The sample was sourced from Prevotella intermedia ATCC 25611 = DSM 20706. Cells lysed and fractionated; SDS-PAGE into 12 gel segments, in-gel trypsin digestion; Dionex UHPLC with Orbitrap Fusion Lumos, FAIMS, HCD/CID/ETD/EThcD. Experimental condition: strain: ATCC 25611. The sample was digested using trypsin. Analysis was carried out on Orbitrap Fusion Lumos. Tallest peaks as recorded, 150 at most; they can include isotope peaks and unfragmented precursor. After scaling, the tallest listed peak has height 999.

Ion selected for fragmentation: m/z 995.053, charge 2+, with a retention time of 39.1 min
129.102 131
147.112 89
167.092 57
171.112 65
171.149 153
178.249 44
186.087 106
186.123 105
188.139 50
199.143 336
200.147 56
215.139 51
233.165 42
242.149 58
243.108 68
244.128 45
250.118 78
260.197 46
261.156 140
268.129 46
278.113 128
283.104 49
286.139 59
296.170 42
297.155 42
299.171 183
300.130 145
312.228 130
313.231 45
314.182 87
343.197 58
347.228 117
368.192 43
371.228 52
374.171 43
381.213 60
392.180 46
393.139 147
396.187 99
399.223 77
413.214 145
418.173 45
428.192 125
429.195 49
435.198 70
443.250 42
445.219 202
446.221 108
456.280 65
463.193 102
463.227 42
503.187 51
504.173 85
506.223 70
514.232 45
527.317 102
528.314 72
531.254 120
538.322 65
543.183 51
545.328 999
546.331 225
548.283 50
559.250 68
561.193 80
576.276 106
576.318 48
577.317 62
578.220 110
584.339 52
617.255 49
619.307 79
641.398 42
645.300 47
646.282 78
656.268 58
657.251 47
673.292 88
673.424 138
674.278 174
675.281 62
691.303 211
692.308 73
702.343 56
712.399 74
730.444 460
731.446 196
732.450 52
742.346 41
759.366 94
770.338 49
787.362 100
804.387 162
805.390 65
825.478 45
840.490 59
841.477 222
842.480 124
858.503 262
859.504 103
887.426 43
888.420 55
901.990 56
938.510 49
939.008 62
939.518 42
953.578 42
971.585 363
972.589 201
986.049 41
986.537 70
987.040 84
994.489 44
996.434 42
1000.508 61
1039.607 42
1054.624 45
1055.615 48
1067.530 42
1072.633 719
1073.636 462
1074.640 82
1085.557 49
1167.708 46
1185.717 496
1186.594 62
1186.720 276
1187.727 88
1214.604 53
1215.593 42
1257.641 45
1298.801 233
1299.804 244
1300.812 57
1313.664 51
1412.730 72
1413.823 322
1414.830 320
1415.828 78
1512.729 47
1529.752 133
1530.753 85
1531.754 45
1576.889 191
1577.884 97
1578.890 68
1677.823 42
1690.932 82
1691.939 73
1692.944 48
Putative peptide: IGQNYDLLTLQGKPTSIK
Estimated probability: 99%
Not ruled out: n/a
Modifications: none
Elemental formula: C89H149N23O28
Matched intensity: 71%
Measured neutral mass: 1988.091 Da
Annotated peaks: 129.10 [y1-18], 147.11 [y1], 171.11 [b2], 186.09 [internal GQ], 186.12 [internal GK], 215.14 [internal LT], 242.15 [internal LQ], 243.11 [internal QN], 250.12 [internal NY-28], 260.20 [y2], 268.13 [internal PTS-18], 278.11 [internal NY], 286.14 [internal PTS], 299.17 [b3], 300.13 [internal GQN], 314.18 [internal QGK], 343.20 [internal TLQ], 347.23 [y3], 392.18 [internal YDL], 393.14 [internal NYD], 396.19 [b4-17], 399.22 [internal PTSI], 413.21 [b4], 443.25 [internal DLLT], 456.28 [internal LTLQ], 463.19 [internal GQNY], 506.22 [internal NYDL], 527.32 [y5-18], 545.33 [y5], 546.33 [y5+i], 548.28 [a5], 559.25 [b5-17], 576.28 [b5], 673.29 [b6-18], 673.42 [y6], 674.28 [b6-17], 675.28 [b6-17+i], 691.30 [b6], 692.31 [b6+i], 730.44 [y7], 731.45 [y7+i], 732.45 [y7+2i], 787.36 [b7-17], 804.39 [b7], 805.39 [b7+i], 840.49 [y8-18], 841.48 [y8-17], 842.48 [y8-17+i], 858.50 [y8], 859.50 [y8+i], 938.51 [y17(2+)], 939.01 [y17(2+)+i], 939.52 [y17(2+)+2i], 953.58 [y9-18], 971.59 [y9], 972.59 [y9+i], 986.05 [precursor-18(2+)], 986.54 [precursor-17(2+)], 987.04 [precursor-17(2+)+i], 1000.51 [b9-18], 1054.62 [y10-18], 1055.62 [y10-17], 1072.63 [y10], 1073.64 [y10+i], 1074.64 [y10+2i], 1167.71 [y11-18], 1185.72 [y11], 1186.72 [y11+i], 1187.73 [y11+2i], 1298.80 [y12], 1299.80 [y12+i], 1300.81 [y12+2i], 1413.82 [y13], 1414.83 [y13+i], 1415.83 [y13+2i], 1576.89 [y14], 1577.88 [y14+i], 1578.89 [y14+2i], 1690.93 [y15], 1691.94 [y15+i], 1692.94 [y15+2i]